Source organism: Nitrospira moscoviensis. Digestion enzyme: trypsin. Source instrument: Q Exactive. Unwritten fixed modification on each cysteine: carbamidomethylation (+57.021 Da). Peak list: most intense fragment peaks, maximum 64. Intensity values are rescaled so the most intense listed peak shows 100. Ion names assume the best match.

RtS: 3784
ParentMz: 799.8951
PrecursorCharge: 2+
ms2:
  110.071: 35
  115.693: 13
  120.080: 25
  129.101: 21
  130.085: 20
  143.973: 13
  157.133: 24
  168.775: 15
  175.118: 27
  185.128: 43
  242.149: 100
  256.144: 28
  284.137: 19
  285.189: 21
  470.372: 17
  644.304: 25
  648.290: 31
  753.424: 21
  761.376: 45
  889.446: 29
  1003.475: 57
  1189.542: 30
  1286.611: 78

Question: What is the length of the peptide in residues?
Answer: It contains 14 residues.

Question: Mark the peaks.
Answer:
- 175.118: y1 +R
- 648.290: y5
- 761.376: y6 +L
- 1003.475: y8 +NQ
- 1189.542: y9 +W
- 1286.611: y10 +P
- 185.128: b2 +AL
- 242.149: b3 +G
- 157.133: a2
- 256.144: internal PW-CO
- 284.137: internal PW

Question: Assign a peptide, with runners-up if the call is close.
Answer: ALGAPWNQLSEQER 99%

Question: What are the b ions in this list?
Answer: b2 and b3.